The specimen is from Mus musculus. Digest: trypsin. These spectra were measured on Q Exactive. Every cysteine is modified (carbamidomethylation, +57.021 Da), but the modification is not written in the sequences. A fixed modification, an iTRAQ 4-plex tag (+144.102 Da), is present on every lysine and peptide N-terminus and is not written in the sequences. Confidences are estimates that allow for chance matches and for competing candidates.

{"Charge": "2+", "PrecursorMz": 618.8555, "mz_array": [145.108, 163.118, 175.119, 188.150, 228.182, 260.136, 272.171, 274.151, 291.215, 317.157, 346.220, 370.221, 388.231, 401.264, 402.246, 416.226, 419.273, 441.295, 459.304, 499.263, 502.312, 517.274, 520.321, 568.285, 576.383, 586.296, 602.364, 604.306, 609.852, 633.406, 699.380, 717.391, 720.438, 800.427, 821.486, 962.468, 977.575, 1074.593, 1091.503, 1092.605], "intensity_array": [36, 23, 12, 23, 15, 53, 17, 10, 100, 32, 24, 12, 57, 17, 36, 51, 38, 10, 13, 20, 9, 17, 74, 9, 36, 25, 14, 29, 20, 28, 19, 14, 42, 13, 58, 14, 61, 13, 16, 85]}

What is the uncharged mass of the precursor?
1235.696 Da, obtained as 2 × (m/z − 1.00728).

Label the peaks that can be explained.
- y1, 291.215
- y3, 520.321
- y2, 419.273
- tag ion, 145.108
- y2-NH3, 402.246
- b5, 604.306
- y4, 633.406
- b5-H2O, 586.296
- p-H2O++, 609.852
- b6-H2O, 699.380
- y2-H2O, 401.264
- b6, 717.391
- b7-H2O, 800.427
- y3-H2O, 502.312

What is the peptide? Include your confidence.
SSGLDITQK - confident, 99%

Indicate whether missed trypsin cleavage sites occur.
None present.

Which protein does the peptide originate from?
Thioredoxin reductase 3 (Txnrd3, Q99MD6), residues 640 to 648.

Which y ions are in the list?
y1, y2, y3 and y4.